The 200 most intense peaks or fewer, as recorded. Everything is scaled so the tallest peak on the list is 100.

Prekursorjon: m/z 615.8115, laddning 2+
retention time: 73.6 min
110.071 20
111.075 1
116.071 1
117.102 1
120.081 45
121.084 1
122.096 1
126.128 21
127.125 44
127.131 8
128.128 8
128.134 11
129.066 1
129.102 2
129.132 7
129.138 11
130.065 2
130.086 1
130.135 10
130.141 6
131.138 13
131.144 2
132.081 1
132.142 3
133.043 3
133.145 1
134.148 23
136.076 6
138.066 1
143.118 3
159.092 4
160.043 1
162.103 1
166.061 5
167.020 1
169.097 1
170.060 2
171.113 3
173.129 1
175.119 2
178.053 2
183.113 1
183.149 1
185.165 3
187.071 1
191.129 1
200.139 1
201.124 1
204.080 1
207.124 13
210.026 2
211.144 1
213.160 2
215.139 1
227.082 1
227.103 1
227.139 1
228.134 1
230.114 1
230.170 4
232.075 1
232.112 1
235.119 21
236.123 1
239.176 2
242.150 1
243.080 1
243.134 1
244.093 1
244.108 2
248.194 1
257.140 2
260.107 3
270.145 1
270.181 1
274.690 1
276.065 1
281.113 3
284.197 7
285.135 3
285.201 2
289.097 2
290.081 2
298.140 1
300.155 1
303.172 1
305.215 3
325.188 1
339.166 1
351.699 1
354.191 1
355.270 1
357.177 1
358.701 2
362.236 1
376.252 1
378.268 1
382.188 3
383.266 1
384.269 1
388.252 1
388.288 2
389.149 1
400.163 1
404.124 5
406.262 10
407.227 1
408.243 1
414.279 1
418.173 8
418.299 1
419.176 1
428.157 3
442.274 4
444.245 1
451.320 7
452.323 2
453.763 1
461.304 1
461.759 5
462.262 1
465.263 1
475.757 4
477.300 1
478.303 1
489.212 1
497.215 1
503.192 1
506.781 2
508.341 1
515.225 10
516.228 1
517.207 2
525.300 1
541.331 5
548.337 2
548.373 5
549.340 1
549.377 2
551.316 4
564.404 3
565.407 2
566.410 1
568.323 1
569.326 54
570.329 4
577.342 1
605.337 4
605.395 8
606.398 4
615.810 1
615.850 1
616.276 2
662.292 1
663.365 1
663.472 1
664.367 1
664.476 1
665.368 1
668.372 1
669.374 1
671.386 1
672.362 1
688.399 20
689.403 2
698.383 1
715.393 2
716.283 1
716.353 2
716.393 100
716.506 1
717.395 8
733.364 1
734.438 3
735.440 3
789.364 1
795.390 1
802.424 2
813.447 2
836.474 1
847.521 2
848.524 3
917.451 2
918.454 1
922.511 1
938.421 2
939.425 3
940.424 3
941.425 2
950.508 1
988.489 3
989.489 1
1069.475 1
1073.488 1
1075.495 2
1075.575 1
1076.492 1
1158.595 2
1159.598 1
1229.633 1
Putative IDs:
* [+304.2071]-TYFPHFD 0.95
Modifications: a TMTpro tag on the N-terminus | Chemical formula: C54[13C]7H80N10[15N]2O15 | Error: +3.5 ppm | Intensity explained: 69% | Bonds covered: 5 of 6 | Order not fixed by the main ion series: F6-D7
Fragment assignments:
mz,ion
716.393,b_3
569.326,b_2
120.081,imm(F)
127.125,reporter ion
134.148,reporter ion
126.128,reporter ion
235.119,int(PH)
110.071,imm(H)
688.399,a_3
207.124,int(PH-CO)
131.138,reporter ion
128.134,reporter ion
129.138,reporter ion
130.135,reporter ion
406.262,b_1
515.225,y_4
127.131,reporter ion
717.395,b_3 M+1
418.173,y_3
128.128,reporter ion
129.132,reporter ion
130.141,reporter ion
136.076,imm(Y)
541.331,a_2
475.757,b_5 2+
551.316,b_2-H2O
570.329,b_2 M+1
305.215,intact tag
285.135,int(HF)
382.188,int(FPH)
132.142,reporter ion
281.113,y_2
813.447,b_4
131.144,reporter ion
257.140,int(HF-CO)
689.403,a_3 M+1
497.215,y_4-H2O
615.810,precursor 2+
698.383,b_3-H2O
121.084,imm(F) M+1
950.508,b_5
662.292,y_5
133.145,reporter ion
378.268,a_1
236.123,int(PH) M+1
516.228,y_4 M+1
922.511,a_5
419.176,y_3 M+1
400.163,y_3-H2O
111.075,imm(H) M+1

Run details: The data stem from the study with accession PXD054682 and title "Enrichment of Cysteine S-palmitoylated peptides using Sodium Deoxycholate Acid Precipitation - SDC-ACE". The study's record names Acyrthosiphon pisum and Mus musculus. Experimental condition: material: tissue membrane protein fraction (pooled TMT mix of six tissues); tmt channels: kidney, heart, brain, liver, brown adipose tissue, white adipose tissue (2 replicates each), tissue mixture; extract: SDC-ACE enriched de-palmitoylated peptides; method: TMTpro labelling, high pH RP fractionation, Orbitrap Exploris 480, HCD; fraction: high pH fraction 04. Enzyme used for proteolysis: trypsin. Note that fragmentation was by HCD.